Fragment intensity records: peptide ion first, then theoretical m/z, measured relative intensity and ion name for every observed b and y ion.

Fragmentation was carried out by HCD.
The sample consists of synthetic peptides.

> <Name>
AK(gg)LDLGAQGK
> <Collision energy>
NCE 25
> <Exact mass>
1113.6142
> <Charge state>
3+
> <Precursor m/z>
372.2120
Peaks
147.113:2 (y1)
202.119:4 (y4^2)
204.134:19 (y2)
230.629:3 (y5^2)
271.650:6 (b4^2)
287.171:5 (y6^2)
314.182:30 (b2)
332.193:16 (y3)
401.227:1 (y8^2)
403.230:23 (y4)
427.266:7 (b3)
460.251:100 (y5)
522.296:2 (y9^2)
542.293:44 (b4)
573.336:24 (y6)
655.377:3 (b5)
688.362:14 (y7)
712.399:4 (b6)
783.436:2 (b7)
801.446:4 (y8)

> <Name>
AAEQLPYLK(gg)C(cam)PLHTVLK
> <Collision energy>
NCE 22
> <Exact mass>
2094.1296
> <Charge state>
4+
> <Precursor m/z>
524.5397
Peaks
143.081:34 (b2)
147.113:6 (y1)
260.197:3 (y2)
272.124:5 (b3)
400.183:8 (b4)
441.592:7 (y10^3)
484.273:7 (y8^2)
495.946:4 (y11^3)
513.267:14 (b5)
528.297:58 (y12^3)
565.992:15 (y13^3)
597.372:4 (y5)
605.342:20 (y9^2)
608.678:10 (y14^3)
610.320:6 (b6)
651.692:33 (y15^3)
661.884:21 (y10^2)
675.371:23 (y16^3)
743.416:14 (y11^2)
773.383:5 (b7)
791.942:100 (y12^2)
848.484:17 (y13^2)
912.514:6 (y14^2)

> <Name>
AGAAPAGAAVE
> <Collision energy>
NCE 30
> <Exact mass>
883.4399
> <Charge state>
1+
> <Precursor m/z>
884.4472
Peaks
129.066:1 (b2)
148.060:1 (y1)
200.103:19 (b3)
247.129:5 (y2)
271.140:21 (b4)
318.166:2 (y3)
368.193:100 (b5)
446.225:3 (y5)
496.251:22 (b7)
567.289:27 (b8)
614.314:41 (y7)
638.326:20 (b9)
685.352:4 (y8)
737.394:3 (b10)
756.389:2 (y9)

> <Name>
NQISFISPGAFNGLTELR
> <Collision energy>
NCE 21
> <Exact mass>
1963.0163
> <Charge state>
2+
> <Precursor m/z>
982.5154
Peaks
175.119:6 (y1)
243.109:32 (b2)
288.203:4 (y2)
356.193:27 (b3)
417.246:2 (y3)
443.225:13 (b4)
590.293:11 (b5)
688.399:5 (y6)
703.377:41 (b6)
790.409:35 (b7)
802.442:6 (y7)
861.465:8 (y16^2)
887.462:1 (b8)
944.484:3 (b9)
949.510:9 (y8)
1015.521:4 (b10)
1020.547:3 (y9)
1077.569:5 (y10)
1162.589:3 (b11)
1174.621:94 (y11)
1261.654:100 (y12)
1374.738:26 (y13)
1446.738:2 (b14)
1521.806:12 (y14)
1547.785:2 (b15)
1608.838:25 (y15)
1721.922:5 (y16)
1789.912:2 (b17)

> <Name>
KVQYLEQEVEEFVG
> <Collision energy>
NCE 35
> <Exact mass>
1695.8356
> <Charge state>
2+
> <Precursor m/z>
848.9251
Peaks
175.108:37 (y2)
228.171:5 (b2)
322.176:10 (y3)
356.229:32 (b3)
445.243:8 (b7^2)
509.764:29 (b8^2)
519.293:20 (b4)
559.298:11 (b9^2)
623.819:9 (b10^2)
632.377:47 (b5)
761.419:41 (b6)
889.478:38 (b7)
1018.520:100 (b8)
1117.589:49 (b9)
1246.631:26 (b10)
1375.674:33 (b11)

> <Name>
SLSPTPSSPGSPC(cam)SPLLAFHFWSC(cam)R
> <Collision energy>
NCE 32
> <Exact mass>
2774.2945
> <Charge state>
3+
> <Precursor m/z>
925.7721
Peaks
175.119:14 (y1)
201.123:29 (b2)
288.155:16 (b3)
422.182:14 (y3)
446.698:12 (y6^2)
555.751:10 (y8^2)
608.261:24 (y4)
612.293:6 (y9^2)
717.361:14 (y11^2)
755.329:25 (y5)
760.877:12 (y12^2)
889.419:51 (y14^2)
892.388:34 (y6)
932.935:11 (y15^2)
1009.972:100 (y17^2)
1039.457:24 (y7)
1053.488:6 (y18^2)
1097.004:14 (y19^2)
1110.494:38 (y8)
1145.530:51 (y20^2)
1223.578:21 (y9)
1244.580:9 (y22^2)
1433.715:26 (y11)
1520.747:10 (y12)
1777.830:17 (y14)

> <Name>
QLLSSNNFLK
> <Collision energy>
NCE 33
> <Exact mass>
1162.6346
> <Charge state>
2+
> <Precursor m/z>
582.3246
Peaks
147.113:54 (y1)
242.150:20 (b2)
260.197:13 (y2)
355.234:10 (b3)
407.265:7 (y3)
521.308:21 (y4)
635.351:15 (y5)
722.383:43 (y6)
809.415:100 (y7)
922.499:77 (y8)
1035.583:9 (y9)

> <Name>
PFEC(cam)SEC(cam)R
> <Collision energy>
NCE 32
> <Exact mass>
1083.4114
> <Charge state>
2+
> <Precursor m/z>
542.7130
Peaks
175.119:17 (y1)
245.128:30 (b2)
335.150:18 (y2)
374.171:13 (b3)
464.192:6 (y3)
494.187:4 (y7^2)
534.202:4 (b4)
551.224:20 (y4)
711.255:50 (y5)
840.297:100 (y6)
987.366:77 (y7)

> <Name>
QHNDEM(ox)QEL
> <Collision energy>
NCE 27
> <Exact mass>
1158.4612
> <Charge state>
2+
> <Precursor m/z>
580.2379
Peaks
132.102:36 (y1)
261.145:18 (y2)
386.140:51 (b6^2)
450.169:47 (b7^2)
514.691:22 (b8^2)
624.237:29 (b5)
771.273:100 (b6)
899.331:49 (b7)
1028.374:36 (b8)

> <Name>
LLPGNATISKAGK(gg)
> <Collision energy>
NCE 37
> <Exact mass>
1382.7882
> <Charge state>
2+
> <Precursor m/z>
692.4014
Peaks
261.156:45 (y1)
318.177:32 (y2)
389.214:34 (y3)
517.309:33 (y4)
579.317:46 (y11^2)
604.341:100 (y5)
717.425:55 (y6)
818.473:90 (y7)
889.510:24 (y8)
1003.553:15 (y9)
1060.575:40 (y10)
1157.627:26 (y11)

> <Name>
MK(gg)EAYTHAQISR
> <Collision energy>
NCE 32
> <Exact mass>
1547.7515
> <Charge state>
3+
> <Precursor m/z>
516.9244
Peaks
175.119:10 (y1)
262.151:10 (y2)
356.198:39 (y6^2)
374.186:10 (b2)
375.235:14 (y3)
406.722:23 (y7^2)
488.254:22 (y8^2)
503.228:5 (b3)
503.294:42 (y4)
523.773:40 (y9^2)
574.331:100 (y5)
587.769:2 (b9^2)
588.294:97 (y10^2)
709.363:37 (y11^2)
711.390:46 (y6)
737.329:5 (b5)
812.437:31 (y7)
838.376:10 (b6)
975.501:15 (y8)
1046.538:14 (y9)
1175.580:4 (y10)

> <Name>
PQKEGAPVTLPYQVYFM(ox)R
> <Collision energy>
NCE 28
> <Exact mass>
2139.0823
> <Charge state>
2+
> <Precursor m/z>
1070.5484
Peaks
175.119:5 (y1)
226.119:35 (b2)
354.214:25 (b3)
469.223:4 (y3)
483.256:20 (b4)
540.278:5 (b5)
611.315:100 (b6)
632.286:14 (y4)
641.346:11 (b12^2)
708.367:3 (b7)
765.395:3 (y12^2)
807.436:17 (b8)
908.484:11 (b9)
957.993:40 (y16^2)
1021.568:47 (b10)
1119.529:57 (y8)
1232.613:5 (y9)
1281.684:16 (b12)
1333.661:13 (y10)
1529.782:62 (y12)
1657.841:6 (y14)

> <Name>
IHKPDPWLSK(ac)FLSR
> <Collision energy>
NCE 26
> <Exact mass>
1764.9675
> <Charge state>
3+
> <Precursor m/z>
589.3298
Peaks
175.119:3 (y1)
251.150:32 (b2)
262.151:14 (y2)
296.166:10 (b5^2)
346.708:2 (y5^2)
375.235:14 (y3)
379.245:3 (b3)
390.224:15 (y6^2)
437.732:42 (b7^2)
446.766:13 (y7^2)
494.274:39 (b8^2)
522.303:32 (y4)
537.790:3 (b9^2)
588.332:23 (y9^2)
591.325:18 (b5)
622.843:7 (b10^2)
692.409:23 (y5)
694.372:2 (y11^2)
696.377:9 (b11^2)
752.919:7 (b12^2)
758.420:25 (y12^2)
779.441:100 (y6)
826.949:7 (y13^2)
874.457:21 (b7)
892.525:41 (y7)
987.541:8 (b8)
1078.604:3 (y8)
1175.657:7 (y9)
1387.737:2 (y11)

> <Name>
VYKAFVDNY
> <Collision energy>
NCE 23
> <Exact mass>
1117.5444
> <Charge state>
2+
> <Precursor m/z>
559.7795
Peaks
182.081:62 (y1)
263.139:39 (b2)
296.124:36 (y2)
391.234:11 (b3)
411.151:27 (y3)
412.221:4 (b7^2)
462.271:17 (b4)
469.243:19 (b8^2)
510.219:18 (y4)
609.340:31 (b5)
657.288:7 (y5)
708.408:57 (b6)
728.325:13 (y6)
823.435:49 (b7)
856.420:100 (y7)
937.478:59 (b8)
1019.483:37 (y8)